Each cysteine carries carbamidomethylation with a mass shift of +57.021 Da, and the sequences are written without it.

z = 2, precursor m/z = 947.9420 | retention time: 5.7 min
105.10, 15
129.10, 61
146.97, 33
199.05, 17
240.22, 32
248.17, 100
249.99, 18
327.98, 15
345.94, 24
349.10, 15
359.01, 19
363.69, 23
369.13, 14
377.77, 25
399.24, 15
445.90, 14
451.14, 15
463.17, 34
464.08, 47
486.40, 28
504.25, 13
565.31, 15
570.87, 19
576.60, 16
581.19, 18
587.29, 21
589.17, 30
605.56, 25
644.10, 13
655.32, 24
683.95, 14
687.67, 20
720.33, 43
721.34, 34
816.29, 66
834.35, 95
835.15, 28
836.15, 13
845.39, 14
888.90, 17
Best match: SCSEEKIPEDGSLNTTK, probability 0.99
Mods: only the fixed ones
Chemical formula: C76H127N21O33S
Calculated monoisotopic mass: 1893.8626 Da
Error: +3.6 ppm
Share of listed intensity explained: 47%
Cleavages seen: 7 of 16
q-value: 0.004
Precursor neutral mass: 1893.869 Da
Peak annotations: 146.97: y1 +K | 248.17: y2 +T | 349.10: y3 +T | 463.17: y4 +N | 720.33: y7 +GSL | 464.08: b4 | 834.35: b7 +EKI | 129.10: y1-H2O | 816.29: b7-H2O | 835.15: b7 isotope

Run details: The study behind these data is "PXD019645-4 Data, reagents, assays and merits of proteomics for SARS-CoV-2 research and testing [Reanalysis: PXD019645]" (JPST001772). Protein digestion was performed with trypsin. The data come from Orbitrap Fusion Lumos. Fragment masses are of low resolution, good to about 0.5 m/z.